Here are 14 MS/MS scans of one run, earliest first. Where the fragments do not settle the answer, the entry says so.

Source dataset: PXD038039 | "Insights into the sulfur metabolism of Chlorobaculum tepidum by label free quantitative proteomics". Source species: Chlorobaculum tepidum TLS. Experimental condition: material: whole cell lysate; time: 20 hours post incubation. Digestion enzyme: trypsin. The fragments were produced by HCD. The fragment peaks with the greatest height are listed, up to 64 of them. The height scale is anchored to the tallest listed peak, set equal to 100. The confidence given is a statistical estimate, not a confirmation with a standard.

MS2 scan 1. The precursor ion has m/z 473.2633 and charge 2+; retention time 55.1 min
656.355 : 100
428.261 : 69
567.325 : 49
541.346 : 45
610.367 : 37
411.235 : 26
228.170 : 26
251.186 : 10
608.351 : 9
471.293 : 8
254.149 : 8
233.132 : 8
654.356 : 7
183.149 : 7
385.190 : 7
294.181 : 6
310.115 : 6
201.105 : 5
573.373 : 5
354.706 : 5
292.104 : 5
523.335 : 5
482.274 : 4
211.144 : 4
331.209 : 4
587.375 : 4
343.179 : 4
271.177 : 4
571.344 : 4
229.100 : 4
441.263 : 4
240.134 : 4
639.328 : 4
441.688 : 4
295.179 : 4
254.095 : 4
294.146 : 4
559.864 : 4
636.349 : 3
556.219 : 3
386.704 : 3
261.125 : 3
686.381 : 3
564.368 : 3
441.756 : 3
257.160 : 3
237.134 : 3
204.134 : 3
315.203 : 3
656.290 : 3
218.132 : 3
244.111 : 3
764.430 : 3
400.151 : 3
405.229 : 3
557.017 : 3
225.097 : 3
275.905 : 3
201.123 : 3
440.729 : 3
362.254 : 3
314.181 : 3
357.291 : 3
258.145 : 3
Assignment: no peptide assigned

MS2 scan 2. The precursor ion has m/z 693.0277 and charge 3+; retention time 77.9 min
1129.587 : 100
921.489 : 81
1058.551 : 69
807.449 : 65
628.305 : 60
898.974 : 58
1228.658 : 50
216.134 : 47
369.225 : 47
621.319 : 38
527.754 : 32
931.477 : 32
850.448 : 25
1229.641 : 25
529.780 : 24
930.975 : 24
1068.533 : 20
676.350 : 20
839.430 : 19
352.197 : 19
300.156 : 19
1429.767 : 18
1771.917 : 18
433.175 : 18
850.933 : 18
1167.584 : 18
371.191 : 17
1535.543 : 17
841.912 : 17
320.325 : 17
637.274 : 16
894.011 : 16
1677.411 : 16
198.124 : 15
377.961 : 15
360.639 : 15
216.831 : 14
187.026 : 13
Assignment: no reliable match
Part of the spectrum fits: SKPSTM(+15.99)SLVAHNLPNNPPR, charge 3, m/z 692.69; its peaks: b2 at 216.13 | y3 at 369.23 | y7 at 807.45 | y8 at 921.49 | y9 at 1058.55 | y10 at 1129.59 | y11 at 1228.66

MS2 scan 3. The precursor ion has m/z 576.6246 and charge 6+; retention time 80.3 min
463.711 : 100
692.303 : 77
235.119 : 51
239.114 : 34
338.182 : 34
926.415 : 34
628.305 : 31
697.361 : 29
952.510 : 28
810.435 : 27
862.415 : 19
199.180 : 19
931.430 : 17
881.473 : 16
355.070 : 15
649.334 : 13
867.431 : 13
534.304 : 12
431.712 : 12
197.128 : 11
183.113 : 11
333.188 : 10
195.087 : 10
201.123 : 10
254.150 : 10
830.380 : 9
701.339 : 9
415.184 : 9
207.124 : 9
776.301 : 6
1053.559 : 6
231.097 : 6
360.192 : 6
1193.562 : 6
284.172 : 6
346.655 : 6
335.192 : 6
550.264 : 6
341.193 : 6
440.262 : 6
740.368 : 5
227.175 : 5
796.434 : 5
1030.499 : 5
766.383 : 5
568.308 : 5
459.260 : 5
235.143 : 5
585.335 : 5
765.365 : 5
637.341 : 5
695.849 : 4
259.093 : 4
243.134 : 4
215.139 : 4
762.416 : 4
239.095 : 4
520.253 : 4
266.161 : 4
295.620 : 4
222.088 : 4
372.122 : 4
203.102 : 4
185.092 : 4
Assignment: not identified
Part of the spectrum fits: THVPVYVTENM(+15.99)VGHK, charge 3, m/z 576.29; its peaks: b2 at 239.11 | y2 at 284.17 | b3 at 338.18 | y3 at 341.19 | y4 at 440.26 | b5 at 534.30 | y6 at 701.34 | b7 at 796.43 | y7 at 830.38 | y8 at 931.43 | y9 at 1030.50 | y10 at 1193.56

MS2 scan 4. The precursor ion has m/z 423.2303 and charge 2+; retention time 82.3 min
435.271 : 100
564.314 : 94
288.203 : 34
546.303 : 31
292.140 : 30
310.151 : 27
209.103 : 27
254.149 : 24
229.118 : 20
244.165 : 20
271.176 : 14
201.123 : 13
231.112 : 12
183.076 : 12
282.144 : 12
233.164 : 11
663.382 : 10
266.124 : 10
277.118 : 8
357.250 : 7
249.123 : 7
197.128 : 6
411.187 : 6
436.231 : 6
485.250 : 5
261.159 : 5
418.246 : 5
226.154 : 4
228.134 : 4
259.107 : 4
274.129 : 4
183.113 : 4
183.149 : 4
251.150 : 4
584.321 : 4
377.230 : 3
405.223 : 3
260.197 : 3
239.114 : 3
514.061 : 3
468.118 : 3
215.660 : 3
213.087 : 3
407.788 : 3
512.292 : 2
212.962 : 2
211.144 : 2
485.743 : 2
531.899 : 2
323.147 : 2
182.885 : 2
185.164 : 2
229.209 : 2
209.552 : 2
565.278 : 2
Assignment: not identified

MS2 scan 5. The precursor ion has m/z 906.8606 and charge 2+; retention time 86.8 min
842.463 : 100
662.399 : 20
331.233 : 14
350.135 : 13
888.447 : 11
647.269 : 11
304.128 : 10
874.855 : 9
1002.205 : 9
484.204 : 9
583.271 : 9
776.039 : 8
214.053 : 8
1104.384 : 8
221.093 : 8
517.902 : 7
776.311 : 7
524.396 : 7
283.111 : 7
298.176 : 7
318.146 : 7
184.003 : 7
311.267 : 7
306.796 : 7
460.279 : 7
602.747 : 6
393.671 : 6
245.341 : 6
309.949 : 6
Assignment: unidentified

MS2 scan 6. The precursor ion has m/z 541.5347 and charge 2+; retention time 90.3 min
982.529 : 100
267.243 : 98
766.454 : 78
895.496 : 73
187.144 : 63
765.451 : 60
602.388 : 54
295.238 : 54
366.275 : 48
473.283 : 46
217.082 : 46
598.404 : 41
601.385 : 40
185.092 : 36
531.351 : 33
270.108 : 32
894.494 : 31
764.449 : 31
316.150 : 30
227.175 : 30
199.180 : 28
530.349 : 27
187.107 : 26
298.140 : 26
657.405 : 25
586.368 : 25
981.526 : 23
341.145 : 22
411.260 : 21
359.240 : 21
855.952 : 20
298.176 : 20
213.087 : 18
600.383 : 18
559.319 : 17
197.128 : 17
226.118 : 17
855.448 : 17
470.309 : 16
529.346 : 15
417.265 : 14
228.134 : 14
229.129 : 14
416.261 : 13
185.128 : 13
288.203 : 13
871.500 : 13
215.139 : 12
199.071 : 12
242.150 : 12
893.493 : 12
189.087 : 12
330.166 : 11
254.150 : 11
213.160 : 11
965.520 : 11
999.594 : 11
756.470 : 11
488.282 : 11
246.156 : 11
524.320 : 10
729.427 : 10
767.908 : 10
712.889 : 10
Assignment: no confident match

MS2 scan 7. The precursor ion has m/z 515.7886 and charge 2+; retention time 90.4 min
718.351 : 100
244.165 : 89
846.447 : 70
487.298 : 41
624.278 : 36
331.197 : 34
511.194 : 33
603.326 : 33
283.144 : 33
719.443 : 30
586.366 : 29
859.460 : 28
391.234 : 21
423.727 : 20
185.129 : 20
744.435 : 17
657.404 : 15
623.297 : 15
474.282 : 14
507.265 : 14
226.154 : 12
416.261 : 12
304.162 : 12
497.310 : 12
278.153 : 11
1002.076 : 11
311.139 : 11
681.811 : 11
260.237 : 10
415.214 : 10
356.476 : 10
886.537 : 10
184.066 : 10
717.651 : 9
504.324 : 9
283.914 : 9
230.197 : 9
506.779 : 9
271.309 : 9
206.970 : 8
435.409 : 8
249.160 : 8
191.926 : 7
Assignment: ALKDELWR
Chance of being right: 75%
Fragment matches: b2 at 185.13 | y6-NH3²⁺ at 415.21 | y6²⁺ at 423.73 | y3 at 474.28 | parent-H2O²⁺ at 506.78 | y4 at 603.33 | y5 at 718.35 | y6 at 846.45
Probable co-eluting peptide: GLDSAVAAGLR, charge 2, m/z 515.29; its peaks: y4 at 416.26 | y5 at 487.30 | y6 at 586.37 | y7 at 657.40 | y8 at 744.44 | y9 at 859.46

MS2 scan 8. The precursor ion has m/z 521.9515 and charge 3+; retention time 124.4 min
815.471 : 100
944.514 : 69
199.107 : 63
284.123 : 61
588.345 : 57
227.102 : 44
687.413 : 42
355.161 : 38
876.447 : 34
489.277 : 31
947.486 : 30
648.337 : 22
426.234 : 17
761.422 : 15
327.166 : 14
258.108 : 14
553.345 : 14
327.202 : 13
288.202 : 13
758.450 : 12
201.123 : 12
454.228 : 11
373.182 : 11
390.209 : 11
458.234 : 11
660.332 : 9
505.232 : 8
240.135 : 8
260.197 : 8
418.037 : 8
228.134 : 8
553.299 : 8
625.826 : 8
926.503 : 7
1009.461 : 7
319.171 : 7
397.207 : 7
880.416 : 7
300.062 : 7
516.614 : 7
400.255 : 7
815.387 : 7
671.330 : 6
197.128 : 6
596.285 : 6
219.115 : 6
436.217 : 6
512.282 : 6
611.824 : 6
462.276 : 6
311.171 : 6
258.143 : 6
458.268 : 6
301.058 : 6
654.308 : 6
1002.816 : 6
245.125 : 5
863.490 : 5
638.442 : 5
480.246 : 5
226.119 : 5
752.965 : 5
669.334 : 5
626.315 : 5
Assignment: unassigned

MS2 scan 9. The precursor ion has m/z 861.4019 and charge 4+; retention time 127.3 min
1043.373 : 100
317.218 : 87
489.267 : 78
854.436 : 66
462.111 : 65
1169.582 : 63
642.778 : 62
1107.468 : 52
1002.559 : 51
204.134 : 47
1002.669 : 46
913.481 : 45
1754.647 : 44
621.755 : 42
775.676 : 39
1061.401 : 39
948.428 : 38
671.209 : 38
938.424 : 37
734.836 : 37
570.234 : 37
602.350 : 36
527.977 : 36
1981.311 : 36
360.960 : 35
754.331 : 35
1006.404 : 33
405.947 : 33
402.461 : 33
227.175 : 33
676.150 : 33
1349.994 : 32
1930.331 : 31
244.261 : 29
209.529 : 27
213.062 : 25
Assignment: no confident match
Part of the spectrum fits: M(+15.99)IDHGENDDKIIAVAADDM(+15.99)SVSDIHDIGDLGK, charge 4, m/z 861.15; its peaks: y2 at 204.13 | y3 at 317.22 | y5 at 489.27 | b5 at 570.23 | y6 at 602.35 | y8 at 854.44 | b9 at 1043.37 | y11 at 1169.58

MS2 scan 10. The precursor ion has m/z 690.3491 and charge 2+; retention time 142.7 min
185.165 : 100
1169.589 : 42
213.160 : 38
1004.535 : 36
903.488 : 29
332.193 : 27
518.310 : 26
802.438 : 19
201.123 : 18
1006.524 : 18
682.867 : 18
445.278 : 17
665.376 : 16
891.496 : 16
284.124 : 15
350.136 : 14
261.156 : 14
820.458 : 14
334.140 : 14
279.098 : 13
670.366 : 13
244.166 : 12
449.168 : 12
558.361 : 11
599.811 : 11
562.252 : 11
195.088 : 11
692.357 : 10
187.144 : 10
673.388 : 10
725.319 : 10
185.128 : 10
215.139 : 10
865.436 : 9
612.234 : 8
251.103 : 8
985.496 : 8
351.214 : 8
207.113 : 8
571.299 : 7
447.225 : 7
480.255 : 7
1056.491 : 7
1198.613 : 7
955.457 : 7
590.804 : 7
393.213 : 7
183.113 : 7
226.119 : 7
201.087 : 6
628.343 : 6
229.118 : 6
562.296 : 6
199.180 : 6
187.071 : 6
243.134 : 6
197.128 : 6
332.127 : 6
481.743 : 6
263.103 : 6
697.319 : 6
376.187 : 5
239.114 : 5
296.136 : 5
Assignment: (+42.01)-MLISFEGIDGAGK
Chance of being right: 45%
Fragment matches: y4 at 332.19 | y5 at 447.23

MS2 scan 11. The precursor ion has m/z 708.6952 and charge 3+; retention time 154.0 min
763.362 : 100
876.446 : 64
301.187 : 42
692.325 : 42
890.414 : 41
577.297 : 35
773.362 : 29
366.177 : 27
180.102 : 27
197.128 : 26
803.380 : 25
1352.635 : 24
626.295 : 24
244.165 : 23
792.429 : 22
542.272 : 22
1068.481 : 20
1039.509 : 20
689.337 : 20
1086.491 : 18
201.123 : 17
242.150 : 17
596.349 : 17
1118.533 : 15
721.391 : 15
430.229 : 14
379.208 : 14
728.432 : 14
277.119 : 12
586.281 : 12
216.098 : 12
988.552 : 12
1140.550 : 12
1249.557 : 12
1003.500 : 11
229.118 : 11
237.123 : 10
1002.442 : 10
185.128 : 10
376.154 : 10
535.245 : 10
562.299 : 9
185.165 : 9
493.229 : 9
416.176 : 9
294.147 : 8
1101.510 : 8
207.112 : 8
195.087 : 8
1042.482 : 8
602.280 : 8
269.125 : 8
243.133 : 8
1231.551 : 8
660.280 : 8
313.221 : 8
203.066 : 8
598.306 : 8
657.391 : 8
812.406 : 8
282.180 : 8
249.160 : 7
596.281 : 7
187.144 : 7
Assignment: AGLEVSAMTFEPVASGLAVM(+15.99)K
Chance of being right: 75%
Fragment matches: b3 at 242.15 | y2-NH3 at 277.12 | y2 at 294.15 | y7-CH4SO at 657.39 | y7 at 721.39 | y8-CH4SO at 728.43 | y8 at 792.43 | y10 at 988.55
Probable co-eluting peptide: LM(+15.99)DIHFPDTYLADFEGPK, charge 3, m/z 709.00; its peaks: y2 at 244.17 | y3 at 301.19 | b3 at 376.15 | y4 at 430.23 | y5 at 577.30 | b5 at 626.30 | y6 at 692.33 | y7 at 763.36 | b6 at 773.36 | y8 at 876.45 | y9 at 1039.51 | b9 at 1086.49 | y10 at 1140.55 | b10 at 1249.56 | y12 at 1352.64

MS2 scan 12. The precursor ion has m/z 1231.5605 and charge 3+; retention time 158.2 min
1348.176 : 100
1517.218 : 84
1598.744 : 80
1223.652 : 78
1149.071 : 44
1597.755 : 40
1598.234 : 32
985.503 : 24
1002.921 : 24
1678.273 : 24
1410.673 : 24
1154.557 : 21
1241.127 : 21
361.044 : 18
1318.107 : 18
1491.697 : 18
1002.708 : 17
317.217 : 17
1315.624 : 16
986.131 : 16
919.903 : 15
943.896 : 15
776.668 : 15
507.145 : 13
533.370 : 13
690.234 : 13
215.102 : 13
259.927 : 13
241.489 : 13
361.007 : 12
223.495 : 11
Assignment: unassigned

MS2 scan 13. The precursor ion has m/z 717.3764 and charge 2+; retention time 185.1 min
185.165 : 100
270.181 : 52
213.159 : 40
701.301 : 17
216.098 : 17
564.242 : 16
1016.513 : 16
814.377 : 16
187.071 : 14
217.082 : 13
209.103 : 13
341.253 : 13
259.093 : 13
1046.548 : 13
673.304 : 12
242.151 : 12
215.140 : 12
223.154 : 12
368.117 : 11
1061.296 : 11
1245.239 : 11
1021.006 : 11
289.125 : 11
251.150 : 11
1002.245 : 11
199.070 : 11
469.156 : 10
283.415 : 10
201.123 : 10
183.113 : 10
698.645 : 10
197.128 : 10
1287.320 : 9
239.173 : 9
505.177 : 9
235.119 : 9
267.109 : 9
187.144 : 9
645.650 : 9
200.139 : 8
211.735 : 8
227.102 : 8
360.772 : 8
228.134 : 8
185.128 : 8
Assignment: none found

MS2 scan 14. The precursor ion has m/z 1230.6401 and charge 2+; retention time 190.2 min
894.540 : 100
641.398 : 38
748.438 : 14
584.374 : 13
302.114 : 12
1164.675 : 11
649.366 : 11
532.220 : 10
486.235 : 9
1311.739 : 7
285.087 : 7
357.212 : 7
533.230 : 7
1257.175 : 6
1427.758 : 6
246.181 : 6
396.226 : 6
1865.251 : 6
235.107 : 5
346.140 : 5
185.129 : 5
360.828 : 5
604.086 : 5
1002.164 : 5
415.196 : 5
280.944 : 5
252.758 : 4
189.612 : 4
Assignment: none found
Part of the spectrum fits: LAWDFTWLDFGNVPGVGPLQVK, charge 2, m/z 1230.14; its peaks: b2 at 185.13 | y2 at 246.18 | b4 at 486.24 | y5 at 584.37 | y6 at 641.40 | y9 at 894.54 | y12 at 1164.68 | y13 at 1311.74